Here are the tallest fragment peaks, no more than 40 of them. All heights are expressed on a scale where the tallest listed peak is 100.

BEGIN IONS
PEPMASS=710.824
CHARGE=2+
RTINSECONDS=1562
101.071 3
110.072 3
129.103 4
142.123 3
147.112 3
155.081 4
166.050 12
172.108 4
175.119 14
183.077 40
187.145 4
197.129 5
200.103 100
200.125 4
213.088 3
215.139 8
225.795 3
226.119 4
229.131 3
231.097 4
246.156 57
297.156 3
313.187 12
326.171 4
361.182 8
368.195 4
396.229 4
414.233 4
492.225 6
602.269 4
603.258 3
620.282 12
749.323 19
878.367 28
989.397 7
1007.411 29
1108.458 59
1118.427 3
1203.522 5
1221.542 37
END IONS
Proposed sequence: AQLTEEEQMDAR
Assignment confidence: near certain, 99%
Formula: C56H93N17O24S
Intensity explained: 90%
Peaks accounted for: 200.103 = b2; 1108.458 = y9; 246.156 = y2; 183.077 = b2-NH3; 1221.542 = y10; 1007.411 = y8; 878.367 = y7; 749.323 = y6; 175.119 = y1; 313.187 = b3; 620.282 = y5; 361.182 = y3; 215.139 = int(LT); 989.397 = y8-H2O; 492.225 = y4; 1203.522 = y10-H2O; 197.129 = int(LT-H2O); 231.097 = int(TE); 187.145 = int(LT-CO); 396.229 = b4-H2O; 172.108 = a2; 602.269 = y5-H2O; 414.233 = b4; 603.258 = y5-NH3; 101.071 = immonium Q; 229.131 = y2-NH3; 213.088 = int(TE-H2O)

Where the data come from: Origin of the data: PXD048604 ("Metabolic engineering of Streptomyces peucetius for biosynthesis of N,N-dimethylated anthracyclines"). The biological material was derived from Streptomyces peucetius subsp. caesius. Digestion was done with trypsin. Fragmentation was carried out by HCD, with Q Exactive HF as the instrument.